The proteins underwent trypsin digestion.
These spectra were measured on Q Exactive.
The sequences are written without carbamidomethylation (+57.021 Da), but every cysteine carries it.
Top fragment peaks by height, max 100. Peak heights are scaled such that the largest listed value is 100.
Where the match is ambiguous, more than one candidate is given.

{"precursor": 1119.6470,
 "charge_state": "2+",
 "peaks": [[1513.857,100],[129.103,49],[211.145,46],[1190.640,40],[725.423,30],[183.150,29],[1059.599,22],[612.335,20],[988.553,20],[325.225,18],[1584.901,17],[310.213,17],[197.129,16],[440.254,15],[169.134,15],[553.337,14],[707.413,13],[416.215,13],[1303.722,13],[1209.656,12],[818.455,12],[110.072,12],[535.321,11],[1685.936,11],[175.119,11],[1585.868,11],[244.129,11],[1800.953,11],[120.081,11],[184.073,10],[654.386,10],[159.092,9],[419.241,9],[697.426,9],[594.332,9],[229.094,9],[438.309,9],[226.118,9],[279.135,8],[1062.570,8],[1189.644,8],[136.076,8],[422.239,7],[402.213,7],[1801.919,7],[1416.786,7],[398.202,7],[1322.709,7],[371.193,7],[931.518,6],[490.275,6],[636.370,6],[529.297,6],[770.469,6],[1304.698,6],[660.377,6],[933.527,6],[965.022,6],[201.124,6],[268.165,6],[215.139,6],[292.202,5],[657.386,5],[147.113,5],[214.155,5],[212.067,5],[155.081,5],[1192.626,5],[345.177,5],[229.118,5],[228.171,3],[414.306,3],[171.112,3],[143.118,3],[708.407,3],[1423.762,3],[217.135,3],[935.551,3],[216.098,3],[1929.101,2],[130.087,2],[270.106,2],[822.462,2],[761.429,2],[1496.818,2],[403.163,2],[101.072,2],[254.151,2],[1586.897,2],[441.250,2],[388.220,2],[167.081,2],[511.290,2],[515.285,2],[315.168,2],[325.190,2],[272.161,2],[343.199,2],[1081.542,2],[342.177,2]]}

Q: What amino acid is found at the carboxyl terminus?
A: R, arginine.

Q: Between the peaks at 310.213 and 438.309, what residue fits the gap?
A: The gap comes to 128.096. The residue that fits is lysine (K), residue mass 128.095.

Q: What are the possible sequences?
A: LPVKDTAPLIMAGLGTGLAPFR
Confidence in the match: 90%
Could also be: nothing close

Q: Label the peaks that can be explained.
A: y1 175.119; y3 419.241; y4 490.275; y6 660.377; y7 761.429; y8 818.455; y9 931.518; y10 988.553; y11 1059.599; y12 1190.640; y13 1303.722; y14 1416.786; y15 1513.857; y16 1584.901; y17 1685.936; y18 1800.953; y19 1929.101; y19(2+) 965.022; b2 211.145; b3 310.213; b4 438.309; b5 553.337; b6 654.386; b7 725.423; b8 822.462; b9 935.551; y3-NH3 402.213; y15-NH3 1496.818; b3-H2O 292.202; b5-H2O 535.321; b6-H2O 636.370; b7-H2O 707.413; a2 183.150; a7 697.426; int. GL-CO 143.118; int. PV-CO 169.134; int. GL 171.112; int. PV 197.129; int. GTG 216.098; int. VK 228.171; int. KD 244.129; int. LGT-H2O 254.151; int. LGT 272.161; int. PVK 325.225; int. VKD 343.199; int. KDT 345.177; int. KDTA 416.215; int. PVKD 440.254; int. PVKDTA 612.335; immonium F 120.081

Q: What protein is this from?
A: assimilatory sulfite reductase (NADPH) (cys-2, Q7RZE3), residues 872 to 893.